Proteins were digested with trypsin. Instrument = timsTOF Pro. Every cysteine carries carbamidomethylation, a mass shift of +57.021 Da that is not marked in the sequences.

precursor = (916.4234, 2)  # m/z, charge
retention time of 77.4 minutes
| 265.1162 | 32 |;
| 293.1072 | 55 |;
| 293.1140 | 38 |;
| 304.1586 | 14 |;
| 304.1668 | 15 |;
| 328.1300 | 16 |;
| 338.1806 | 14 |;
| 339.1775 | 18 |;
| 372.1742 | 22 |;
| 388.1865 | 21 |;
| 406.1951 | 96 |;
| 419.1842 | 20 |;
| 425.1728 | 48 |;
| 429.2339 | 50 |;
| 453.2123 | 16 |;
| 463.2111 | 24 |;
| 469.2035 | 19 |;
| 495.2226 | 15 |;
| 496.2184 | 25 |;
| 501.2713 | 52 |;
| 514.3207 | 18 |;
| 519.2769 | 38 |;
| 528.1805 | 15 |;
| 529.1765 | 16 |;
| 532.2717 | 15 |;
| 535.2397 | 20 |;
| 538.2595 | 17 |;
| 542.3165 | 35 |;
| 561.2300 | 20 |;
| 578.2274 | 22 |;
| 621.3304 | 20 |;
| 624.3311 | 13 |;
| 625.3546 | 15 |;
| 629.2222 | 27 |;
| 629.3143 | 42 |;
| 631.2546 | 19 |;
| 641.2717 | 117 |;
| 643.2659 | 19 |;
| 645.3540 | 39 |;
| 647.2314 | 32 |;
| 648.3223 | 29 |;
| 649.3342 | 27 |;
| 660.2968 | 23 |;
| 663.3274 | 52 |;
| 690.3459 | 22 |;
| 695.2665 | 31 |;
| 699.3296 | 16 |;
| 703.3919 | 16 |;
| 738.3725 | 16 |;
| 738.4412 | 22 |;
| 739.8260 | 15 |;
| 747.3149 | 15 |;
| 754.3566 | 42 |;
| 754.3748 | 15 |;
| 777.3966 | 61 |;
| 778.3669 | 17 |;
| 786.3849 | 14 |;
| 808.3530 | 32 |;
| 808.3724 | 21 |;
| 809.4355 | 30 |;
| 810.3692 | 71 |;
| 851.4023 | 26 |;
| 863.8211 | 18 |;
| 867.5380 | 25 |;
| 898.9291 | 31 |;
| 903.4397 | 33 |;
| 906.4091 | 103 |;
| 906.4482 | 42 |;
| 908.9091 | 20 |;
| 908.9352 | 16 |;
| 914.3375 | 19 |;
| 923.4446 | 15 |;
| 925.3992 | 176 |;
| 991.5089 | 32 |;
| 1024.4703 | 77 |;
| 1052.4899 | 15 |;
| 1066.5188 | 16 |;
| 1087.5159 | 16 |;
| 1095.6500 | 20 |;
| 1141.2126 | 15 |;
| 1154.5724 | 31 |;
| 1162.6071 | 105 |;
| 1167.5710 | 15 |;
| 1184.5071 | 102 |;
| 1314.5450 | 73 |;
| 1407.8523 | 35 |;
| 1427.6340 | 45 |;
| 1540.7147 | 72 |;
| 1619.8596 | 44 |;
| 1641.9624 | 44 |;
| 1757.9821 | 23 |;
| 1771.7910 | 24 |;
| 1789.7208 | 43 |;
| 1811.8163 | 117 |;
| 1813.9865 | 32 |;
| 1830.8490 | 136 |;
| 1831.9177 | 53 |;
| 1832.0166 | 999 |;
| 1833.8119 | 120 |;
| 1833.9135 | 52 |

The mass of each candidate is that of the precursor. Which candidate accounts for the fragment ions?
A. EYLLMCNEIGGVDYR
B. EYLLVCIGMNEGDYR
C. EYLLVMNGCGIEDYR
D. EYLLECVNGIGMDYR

D

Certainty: 99%
Labelled peaks: 338.1806 y2, 453.2123 y3, 641.2717 y5, 754.3566 y6, 463.2111 y8(2+), 1024.4703 y9, 1184.5071 y10, 293.1140 b2, 406.1951 b3, 519.2769 b4, 648.3223 b5, 808.3530 b6, 388.1865 b3-H2O, 501.2713 b4-H2O, 265.1162 a2